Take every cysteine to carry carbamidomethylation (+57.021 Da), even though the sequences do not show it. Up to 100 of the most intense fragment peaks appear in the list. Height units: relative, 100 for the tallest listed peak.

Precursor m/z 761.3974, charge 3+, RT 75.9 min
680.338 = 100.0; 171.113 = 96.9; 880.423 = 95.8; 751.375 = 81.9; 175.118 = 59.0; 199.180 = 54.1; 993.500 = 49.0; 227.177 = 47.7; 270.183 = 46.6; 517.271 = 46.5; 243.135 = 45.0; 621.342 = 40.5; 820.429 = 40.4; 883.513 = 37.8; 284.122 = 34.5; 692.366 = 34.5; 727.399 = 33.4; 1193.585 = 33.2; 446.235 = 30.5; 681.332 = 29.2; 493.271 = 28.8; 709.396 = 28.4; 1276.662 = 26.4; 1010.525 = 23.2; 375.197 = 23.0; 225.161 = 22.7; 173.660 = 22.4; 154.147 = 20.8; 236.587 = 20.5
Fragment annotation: 175.118 -> y1 +R | 375.197 -> y3 +AE | 446.235 -> y4 +A | 517.271 -> y5 +A | 680.338 -> y6 +Y | 751.375 -> y7 +A | 880.423 -> y8 +E | 993.500 -> y9 +L | 1193.585 -> y11 +EA | 171.113 -> b2 +VA | 270.183 -> b3 +V | 243.135 -> int(LE)
Putative peptide: VAVPPNLAGAAQEALEAYAAAER
Chance of being right: 99%
Modified residues: none; Formula: C100H160N28O33; Monoisotopic mass: 2281.1703 Da; Precursor mass error: +0.0 ppm; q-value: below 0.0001; From protein: Chaperone protein DnaJ 1 (dnaJ1, P9WNV9); Location: 359-381; Organism: Mycobacterium tuberculosis; Order not fixed by the main ion series: V1-A2, P4-Q12, E13-A14, A21-E22

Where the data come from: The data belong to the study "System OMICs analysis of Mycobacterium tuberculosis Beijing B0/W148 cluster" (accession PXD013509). The sample analysed here came from Mycobacterium tuberculosis. Conditions of this sample: material: cells; medium: Middlebrook 7H9 with OADC; extract: whole-cell lysate, in-gel trypsin digest. Digested with trypsin. Acquired on Q Exactive.